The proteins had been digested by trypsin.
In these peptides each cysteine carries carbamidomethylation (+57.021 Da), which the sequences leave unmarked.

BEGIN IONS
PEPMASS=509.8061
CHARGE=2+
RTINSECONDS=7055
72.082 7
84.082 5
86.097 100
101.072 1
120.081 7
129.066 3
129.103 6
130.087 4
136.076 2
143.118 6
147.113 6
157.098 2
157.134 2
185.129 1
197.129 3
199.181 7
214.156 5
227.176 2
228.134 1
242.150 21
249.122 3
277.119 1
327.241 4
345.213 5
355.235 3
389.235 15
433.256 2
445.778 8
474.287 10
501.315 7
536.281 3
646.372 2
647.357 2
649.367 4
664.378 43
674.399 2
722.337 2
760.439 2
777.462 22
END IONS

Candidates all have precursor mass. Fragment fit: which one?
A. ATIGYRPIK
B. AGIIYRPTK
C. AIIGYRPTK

AGIIYRPTK, labeled B. Matched b and y ions stand at 2 for A, 12 for B and 8 for C.

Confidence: firm, 99%
Peak labels: 147.11 = y1; 345.21 = y3; 501.32 = y4; 664.38 = y5; 777.46 = y6; 389.24 = y6++; 445.78 = y7++; 474.29 = y8++; 129.07 = b2; 242.15 = b3; 355.24 = b4; 674.40 = b6; 129.10 = y1-H2O; 130.09 = y1-NH3; 646.37 = y5-H2O; 647.36 = y5-NH3; 760.44 = y6-NH3; 101.07 = a2; 214.16 = a3; 327.24 = a4; 199.18 = internal II-CO; 227.18 = internal II; 433.26 = internal IYR; 84.08 = K-NH3 immonium; 86.10 = L/I immonium; 136.08 = Y immonium